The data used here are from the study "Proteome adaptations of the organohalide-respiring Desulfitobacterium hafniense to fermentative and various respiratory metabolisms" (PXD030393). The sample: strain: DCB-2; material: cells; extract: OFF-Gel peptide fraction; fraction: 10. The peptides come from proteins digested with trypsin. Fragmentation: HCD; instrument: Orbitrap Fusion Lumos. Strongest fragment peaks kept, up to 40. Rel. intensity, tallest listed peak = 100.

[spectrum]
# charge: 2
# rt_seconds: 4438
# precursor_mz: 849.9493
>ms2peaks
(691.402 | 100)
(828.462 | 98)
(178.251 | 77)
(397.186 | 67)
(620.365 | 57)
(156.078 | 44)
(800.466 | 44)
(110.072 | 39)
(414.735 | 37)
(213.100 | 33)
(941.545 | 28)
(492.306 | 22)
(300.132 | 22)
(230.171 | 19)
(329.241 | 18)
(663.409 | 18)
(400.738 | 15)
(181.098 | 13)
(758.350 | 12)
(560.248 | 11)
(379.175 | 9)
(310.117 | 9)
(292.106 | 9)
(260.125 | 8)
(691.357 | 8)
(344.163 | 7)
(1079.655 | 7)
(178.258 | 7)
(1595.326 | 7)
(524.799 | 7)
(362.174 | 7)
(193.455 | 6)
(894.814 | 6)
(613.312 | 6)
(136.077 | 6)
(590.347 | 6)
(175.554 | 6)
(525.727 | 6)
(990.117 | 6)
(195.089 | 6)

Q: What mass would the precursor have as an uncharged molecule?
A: Applying (m/z − 1.00728) × 2 yields 1697.884 Da.

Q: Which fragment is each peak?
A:
156.078	y1 +H
213.100	y2 +G
300.132	y3 +S
397.186	y4 +P
560.248	y5 +Y
758.350	y7 +PT
329.241	b1 +[TMT6plex]-V
492.306	b2 +Y
620.365	b3 +Q
691.402	b4 +A
828.462	b5 +H
941.545	b6 +I
195.089	y2-H2O
379.175	y4-H2O
663.409	a4
800.466	a5
344.163	int. PTY-H2O
362.174	int. PTY
110.072	H immonium
136.077	Y immonium
230.171	tag ion

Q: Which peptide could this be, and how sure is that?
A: [TMT6plex]-VYQAHIPTYPSGH [confident, 99%]

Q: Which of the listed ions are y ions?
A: y1, y2, y3, y4, y5 and y7.

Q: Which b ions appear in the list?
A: b1, b2, b3, b4, b5 and b6.

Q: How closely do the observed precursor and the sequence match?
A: Against the calculated m/z of 849.9437, the error is +6.6 ppm.